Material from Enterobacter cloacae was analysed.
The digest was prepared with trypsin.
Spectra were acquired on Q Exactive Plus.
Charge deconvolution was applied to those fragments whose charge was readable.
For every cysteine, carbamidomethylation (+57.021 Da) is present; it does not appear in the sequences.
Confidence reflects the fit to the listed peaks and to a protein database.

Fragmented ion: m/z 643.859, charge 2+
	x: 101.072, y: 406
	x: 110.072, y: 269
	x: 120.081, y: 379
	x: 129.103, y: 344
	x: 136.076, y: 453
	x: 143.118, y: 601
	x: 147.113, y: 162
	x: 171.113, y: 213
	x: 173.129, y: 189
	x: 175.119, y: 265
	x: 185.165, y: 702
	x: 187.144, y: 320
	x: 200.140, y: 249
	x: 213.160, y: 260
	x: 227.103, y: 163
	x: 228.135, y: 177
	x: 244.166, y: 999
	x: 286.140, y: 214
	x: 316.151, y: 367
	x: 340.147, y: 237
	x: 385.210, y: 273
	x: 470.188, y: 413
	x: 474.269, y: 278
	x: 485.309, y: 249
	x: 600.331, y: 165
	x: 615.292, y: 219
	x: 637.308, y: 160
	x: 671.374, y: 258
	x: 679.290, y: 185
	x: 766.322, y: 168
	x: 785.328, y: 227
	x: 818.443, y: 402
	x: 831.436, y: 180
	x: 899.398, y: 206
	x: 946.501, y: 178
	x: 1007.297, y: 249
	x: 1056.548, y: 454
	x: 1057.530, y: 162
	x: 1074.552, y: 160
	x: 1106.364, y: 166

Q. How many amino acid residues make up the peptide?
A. Length: 12 residues.

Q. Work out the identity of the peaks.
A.
101.072: imm(Q)
120.081: imm(F)
129.103: y1-H2O
147.113: y1
185.165: a2
213.160: b2
244.166: y2
485.309: y5
600.331: y6
671.374: y7
818.443: y8
946.501: y9
1056.548: y10-H2O
1057.530: y10-NH3
1074.552: y10

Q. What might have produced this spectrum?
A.
1) LVQQFADAGIPK	high

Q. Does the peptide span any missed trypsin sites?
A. Zero missed sites.

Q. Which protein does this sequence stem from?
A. Translation initiation factor IF-2 (infB, Q9ZF25), residues 20 to 31 (not unique: other genes encoding it, 1).

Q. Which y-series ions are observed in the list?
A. y1, y2, y5, y6, y7, y8, y9 and y10.

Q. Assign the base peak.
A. m/z 244.166 represents y2, namely the last 2 residues (PK), charge 1+.